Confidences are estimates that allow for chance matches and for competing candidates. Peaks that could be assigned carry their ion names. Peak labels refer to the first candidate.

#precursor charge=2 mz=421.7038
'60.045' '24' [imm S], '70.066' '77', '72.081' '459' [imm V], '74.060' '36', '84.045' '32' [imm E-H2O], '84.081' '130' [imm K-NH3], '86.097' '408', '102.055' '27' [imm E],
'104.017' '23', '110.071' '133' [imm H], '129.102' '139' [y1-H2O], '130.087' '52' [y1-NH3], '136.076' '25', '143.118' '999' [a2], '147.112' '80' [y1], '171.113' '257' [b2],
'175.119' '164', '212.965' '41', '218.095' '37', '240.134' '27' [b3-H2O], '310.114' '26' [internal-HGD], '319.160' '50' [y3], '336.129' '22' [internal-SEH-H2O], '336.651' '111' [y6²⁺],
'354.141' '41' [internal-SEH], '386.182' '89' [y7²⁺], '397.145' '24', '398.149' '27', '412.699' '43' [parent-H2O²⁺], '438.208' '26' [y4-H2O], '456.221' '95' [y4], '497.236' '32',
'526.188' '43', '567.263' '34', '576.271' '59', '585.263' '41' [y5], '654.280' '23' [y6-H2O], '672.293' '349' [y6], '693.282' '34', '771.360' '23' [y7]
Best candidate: AVSEHGDK (0.99)
Mods: none | Error: +0.1 ppm | Protein's organism: Bos taurus | Order not shown by the fragments: G6-D7

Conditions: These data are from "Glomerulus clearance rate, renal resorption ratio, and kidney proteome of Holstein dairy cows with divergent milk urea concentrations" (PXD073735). Sample origin: Bos taurus. Sample details: strain: German Holstein; material: kidney cortex and medulla; medium: total mixed ration, 15% crude protein. Peptides were generated by digestion with trypsin. MS used: Q Exactive HF.